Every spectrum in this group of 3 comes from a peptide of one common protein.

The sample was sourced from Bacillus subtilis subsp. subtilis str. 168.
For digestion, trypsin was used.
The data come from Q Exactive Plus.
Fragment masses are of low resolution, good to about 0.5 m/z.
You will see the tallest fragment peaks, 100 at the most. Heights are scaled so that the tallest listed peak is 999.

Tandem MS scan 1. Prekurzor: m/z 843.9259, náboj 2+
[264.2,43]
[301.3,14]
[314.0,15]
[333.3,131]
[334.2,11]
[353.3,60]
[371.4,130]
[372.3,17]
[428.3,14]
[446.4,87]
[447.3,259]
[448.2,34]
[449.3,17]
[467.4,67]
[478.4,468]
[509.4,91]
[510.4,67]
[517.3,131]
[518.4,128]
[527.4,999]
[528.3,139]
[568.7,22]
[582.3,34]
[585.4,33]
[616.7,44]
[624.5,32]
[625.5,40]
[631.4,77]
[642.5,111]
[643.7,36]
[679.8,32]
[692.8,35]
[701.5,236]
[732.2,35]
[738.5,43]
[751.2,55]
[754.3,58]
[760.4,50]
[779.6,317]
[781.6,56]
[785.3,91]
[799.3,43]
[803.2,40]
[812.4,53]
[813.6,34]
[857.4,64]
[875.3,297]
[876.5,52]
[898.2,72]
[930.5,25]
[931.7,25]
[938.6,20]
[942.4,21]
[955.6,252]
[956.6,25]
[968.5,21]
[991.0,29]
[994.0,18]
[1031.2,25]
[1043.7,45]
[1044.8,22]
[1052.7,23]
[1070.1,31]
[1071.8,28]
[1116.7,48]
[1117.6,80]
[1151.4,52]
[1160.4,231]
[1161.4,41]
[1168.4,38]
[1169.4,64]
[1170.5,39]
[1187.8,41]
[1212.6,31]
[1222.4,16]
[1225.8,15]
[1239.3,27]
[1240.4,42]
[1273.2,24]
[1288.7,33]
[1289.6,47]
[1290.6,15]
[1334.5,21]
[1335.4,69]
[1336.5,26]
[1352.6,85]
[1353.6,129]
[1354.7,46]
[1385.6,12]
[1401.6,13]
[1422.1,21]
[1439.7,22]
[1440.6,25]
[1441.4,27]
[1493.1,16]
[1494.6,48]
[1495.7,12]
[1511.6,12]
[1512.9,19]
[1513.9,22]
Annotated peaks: 527.4: y4; 642.5: y5; 955.6: y8; 478.4: y8²⁺; 701.5: y12²⁺; 779.6: y14²⁺; 1160.4: b11; 509.4: y4-H2O; 625.5: y5-NH3; 938.6: y8-NH3; 1052.7: y9-H2O; 785.3: b8-H2O; 528.3: y4 isotope; 643.7: y5 isotope; 956.6: y8 isotope; 1161.4: b11 isotope
Assignment: EGVPSFDAIEDPVRR - 0.99

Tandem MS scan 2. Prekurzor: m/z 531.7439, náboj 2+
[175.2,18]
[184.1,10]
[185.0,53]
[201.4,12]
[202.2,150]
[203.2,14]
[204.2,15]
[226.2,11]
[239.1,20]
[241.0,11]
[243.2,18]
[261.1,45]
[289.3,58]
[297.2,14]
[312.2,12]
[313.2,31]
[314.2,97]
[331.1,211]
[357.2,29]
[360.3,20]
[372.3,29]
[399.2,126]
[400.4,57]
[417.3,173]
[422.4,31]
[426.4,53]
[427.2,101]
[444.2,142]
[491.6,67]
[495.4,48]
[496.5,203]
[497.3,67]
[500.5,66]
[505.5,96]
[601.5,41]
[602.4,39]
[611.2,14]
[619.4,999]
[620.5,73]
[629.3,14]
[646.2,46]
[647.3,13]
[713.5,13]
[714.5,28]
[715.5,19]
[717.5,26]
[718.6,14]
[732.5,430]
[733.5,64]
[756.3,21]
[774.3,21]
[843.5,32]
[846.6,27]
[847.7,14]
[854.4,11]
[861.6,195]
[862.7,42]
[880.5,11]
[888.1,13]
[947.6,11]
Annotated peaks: 175.2: y1; 289.3: y2; 417.3: y3; 619.4: y5; 732.5: y6; 861.6: y7; 202.2: b2; 331.1: b3; 444.2: b4; 646.2: b6; 774.3: b7; 399.2: y3-H2O; 601.5: y5-H2O; 714.5: y6-H2O; 843.5: y7-H2O; 185.0: b2-NH3; 313.2: b3-H2O; 314.2: b3-NH3; 427.2: b4-NH3; 756.3: b7-H2O; 620.5: y5 isotope; 647.3: b6 isotope; 733.5: y6 isotope; 862.7: y7 isotope
Assignment: SNELSDQNR - 0.99

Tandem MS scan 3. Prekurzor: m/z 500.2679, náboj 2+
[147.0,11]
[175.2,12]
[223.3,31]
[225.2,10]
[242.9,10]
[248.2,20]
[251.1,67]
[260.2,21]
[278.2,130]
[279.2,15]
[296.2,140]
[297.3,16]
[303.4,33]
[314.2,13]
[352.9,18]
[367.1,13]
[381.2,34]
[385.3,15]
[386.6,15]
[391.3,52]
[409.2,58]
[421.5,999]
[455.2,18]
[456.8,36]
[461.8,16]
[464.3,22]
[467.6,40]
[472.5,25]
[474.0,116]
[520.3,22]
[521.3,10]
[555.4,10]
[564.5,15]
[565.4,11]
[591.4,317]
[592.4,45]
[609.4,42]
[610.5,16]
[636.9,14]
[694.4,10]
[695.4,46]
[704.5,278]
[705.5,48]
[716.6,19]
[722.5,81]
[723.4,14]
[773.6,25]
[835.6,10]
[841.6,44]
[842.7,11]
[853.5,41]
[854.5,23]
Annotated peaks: 520.3: y4; 591.4: y5; 704.5: y6; 841.6: y7; 421.5: y7²⁺; 456.8: y8²⁺; 296.2: b3; 409.2: b4; 609.4: b6; 722.5: b7; 853.5: b8; 260.2: y2-H2O; 278.2: b3-H2O or y2; 521.3: y4 isotope; 592.4: y5 isotope; 610.5: b6 isotope; 705.5: y6 isotope; 723.4: b7 isotope; 842.7: y7 isotope; 854.5: b8 isotope
Assignment: SAHIAELMK - 0.99

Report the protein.
Probable ribosomal RNA small subunit methyltransferase B (rsmB, P94464).

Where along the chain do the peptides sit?
SNELSDQNR (34-42), EGVPSFDAIEDPVRR (129-143), SAHIAELMK (266-274).

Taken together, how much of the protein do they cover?
The peptides cover 33 of the 447 residues, i.e. 7%.